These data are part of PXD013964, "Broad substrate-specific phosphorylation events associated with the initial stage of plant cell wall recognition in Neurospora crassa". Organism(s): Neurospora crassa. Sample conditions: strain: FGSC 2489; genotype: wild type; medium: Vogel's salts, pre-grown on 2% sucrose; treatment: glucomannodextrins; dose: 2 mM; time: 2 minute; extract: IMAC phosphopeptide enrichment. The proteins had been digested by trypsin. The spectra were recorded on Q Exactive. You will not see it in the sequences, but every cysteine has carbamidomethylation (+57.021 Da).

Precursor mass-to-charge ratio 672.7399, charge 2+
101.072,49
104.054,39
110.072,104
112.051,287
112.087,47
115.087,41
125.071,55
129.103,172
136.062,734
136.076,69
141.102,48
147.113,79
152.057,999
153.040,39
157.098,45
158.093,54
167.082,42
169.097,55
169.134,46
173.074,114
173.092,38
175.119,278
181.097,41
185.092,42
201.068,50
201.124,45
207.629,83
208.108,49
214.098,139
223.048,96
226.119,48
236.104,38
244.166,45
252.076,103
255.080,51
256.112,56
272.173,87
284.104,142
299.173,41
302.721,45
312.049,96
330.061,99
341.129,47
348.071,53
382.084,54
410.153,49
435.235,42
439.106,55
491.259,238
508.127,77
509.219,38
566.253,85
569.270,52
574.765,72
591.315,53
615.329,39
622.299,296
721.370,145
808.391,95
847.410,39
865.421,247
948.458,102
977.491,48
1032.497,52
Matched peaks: 175.119 = y1, 491.259 = y5, 622.299 = y6, 721.370 = y7, 808.391 = y8, 865.421 = y9, 158.093 = y1-NH3, 847.410 = y9-H2O, 948.458 = y10-H3PO4, 201.068 = b2-H3PO4, 382.084 = b3-H3PO4, 439.106 = b4-H3PO4, 104.054 = immonium M, 112.087 = immonium R-NH3
Suggested sequence: S(ph)MT(ph)GSVMGGTTR (99%)
Modified residues: phosphorylation on S1 and phosphorylation on T3; Calculated monoisotopic mass: 1343.4652 Da; Precursor mass error: +0.0 ppm; Backbone bonds with an ion: 6 of 11; Source protein: C2H2 transcription factor RfeC (NCU05285, Q7S912); Location: 375-386; Protein's organism: Neurospora crassa; Neutral mass: 1343.465 Da; Stretches of unproven order: S1-T3, G8-T11